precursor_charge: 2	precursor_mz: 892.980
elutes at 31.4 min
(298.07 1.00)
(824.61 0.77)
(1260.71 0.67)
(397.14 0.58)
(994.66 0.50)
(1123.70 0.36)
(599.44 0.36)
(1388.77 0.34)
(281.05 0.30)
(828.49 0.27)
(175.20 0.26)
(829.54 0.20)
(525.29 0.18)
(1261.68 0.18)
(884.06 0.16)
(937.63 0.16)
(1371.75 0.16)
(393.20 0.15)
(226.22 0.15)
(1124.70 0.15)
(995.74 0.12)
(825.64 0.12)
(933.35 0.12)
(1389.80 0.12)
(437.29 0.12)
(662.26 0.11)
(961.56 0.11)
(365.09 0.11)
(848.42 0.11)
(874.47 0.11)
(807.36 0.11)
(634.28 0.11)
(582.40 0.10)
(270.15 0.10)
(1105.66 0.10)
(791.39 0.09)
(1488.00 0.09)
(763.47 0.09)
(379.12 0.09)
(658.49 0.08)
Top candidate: C[Carbamidomethyl]HVQHEGLPKPLTLR (very strong, 99%)
Mods: carbamidomethylation on C1
Formula: C78H129N25O21S
Theoretical neutral mass: 1783.9516 Da
Bonds covered: 9 of 14
Neutral mass: 1783.945 Da
Specificity: one end was not made by the enzyme
Ions assigned:
y1	175.20
a2	270.15
b2-NH3	281.05
b2	298.07
b3-H2O	379.12
b3	397.14
b4	525.29
y5-NH3	582.40
y5	599.44
a5	634.28
b5	662.26
b6	791.39
y7	824.61
y7 M+1	825.64
b7	848.42
parent-H2O 2+	884.06
y8	937.63
b8	961.56
y9	994.66
y9 M+1	995.74
y10-H2O	1105.66
y10	1123.70
y10 M+1	1124.70
y11	1260.71
y11 M+1	1261.68
y12-NH3	1371.75
y12	1388.77
y12 M+1	1389.80
y13	1488.00

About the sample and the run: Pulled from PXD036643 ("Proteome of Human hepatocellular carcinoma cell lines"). Sample: Homo sapiens. Sample details: run type: fraction series; strain: HCCLM3; material: cultured cells; health: hepatocellular carcinoma; medium: DMEM with 10% fetal bovine serum; extract: whole-cell lysate tryptic peptides, high-pH reversed-phase fractionated; fraction: 5. The peptides result from digestion with trypsin. Run on Q Exactive HF, fragmented with HCD. Fragment tolerance: 0.5 m/z.